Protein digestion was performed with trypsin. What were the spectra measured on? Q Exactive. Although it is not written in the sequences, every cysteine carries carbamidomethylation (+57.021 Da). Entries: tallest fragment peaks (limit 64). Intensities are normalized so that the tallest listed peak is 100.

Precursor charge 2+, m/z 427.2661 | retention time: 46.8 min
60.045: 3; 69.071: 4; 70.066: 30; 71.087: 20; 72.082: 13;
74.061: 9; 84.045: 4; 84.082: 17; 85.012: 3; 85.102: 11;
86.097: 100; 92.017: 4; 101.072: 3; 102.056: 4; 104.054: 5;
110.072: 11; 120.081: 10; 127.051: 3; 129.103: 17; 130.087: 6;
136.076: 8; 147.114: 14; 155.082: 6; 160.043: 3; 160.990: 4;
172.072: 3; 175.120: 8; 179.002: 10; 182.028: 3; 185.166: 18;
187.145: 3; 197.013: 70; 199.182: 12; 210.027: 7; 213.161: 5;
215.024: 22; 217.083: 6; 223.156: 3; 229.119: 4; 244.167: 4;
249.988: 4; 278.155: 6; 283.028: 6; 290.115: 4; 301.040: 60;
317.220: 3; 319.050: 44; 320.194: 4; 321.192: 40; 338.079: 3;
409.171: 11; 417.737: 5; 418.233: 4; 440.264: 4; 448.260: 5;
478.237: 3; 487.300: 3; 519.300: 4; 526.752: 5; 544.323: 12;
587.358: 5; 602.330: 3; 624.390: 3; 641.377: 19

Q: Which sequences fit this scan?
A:
1) IVPGLAQR: 0.95

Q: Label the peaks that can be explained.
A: immonium P 70.066, immonium V 72.082, immonium Q-NH3 84.045, immonium L/I 86.097, immonium Q 101.072, y1 175.120, a2 185.166, b2 213.161, y6²⁺ 321.192, y4 487.300, y5 544.323, y6 641.377